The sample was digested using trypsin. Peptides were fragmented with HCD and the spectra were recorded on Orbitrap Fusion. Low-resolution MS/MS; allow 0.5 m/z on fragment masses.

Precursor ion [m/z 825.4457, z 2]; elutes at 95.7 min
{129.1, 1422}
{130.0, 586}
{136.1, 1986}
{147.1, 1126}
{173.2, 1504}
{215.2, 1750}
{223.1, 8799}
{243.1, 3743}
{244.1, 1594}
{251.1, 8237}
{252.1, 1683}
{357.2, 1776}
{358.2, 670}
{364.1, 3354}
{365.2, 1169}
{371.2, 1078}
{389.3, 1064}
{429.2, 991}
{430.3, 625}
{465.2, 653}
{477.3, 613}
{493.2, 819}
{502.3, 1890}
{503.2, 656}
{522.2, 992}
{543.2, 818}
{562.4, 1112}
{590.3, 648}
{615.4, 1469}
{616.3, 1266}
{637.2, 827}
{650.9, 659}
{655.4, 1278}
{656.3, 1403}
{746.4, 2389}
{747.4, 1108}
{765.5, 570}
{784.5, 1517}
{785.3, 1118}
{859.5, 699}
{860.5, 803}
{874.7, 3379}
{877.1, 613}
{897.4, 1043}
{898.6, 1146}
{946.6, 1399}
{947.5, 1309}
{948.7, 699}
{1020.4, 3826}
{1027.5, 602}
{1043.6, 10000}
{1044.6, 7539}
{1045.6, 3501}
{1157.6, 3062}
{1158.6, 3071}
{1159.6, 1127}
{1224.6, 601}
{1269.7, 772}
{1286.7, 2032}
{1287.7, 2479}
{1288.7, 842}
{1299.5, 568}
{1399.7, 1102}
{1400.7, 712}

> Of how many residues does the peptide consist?
14 residues in total.

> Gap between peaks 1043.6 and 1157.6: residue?
A residue mass of 114.0, that of asparagine (N), matches the observed gap of 114.0.

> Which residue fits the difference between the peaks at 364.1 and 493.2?
The two peaks differ by 129.1; this matches glutamate (E), residue mass 129.0.

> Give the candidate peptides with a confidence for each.
SYLENPSLMLLELK
Posterior probability: 99%

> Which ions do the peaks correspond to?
{"129.1": "y1-H2O", "136.1": "Imm-Y", "147.1": "y1", "223.1": "a2", "251.1": "b2", "364.1": "b3", "365.2": "b3 13C", "371.2": "y3-H2O", "389.3": "y3", "465.2": "a4", "493.2": "b4", "502.3": "y4", "503.2": "y4 13C", "522.2": "y9^2+", "590.3": "b5-NH3", "615.4": "y5", "746.4": "y6", "747.4": "y6 13C", "859.5": "y7", "946.6": "y8", "1043.6": "y9", "1044.6": "y9 13C", "1157.6": "y10", "1269.7": "y11-NH3", "1286.7": "y11", "1399.7": "y12", "1400.7": "y12 13C"}

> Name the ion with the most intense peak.
The ion y9 accounts for m/z 1043.6: the last 9 residues (PSLMLLELK), charge 1+.

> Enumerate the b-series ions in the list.
b2, b3 and b4.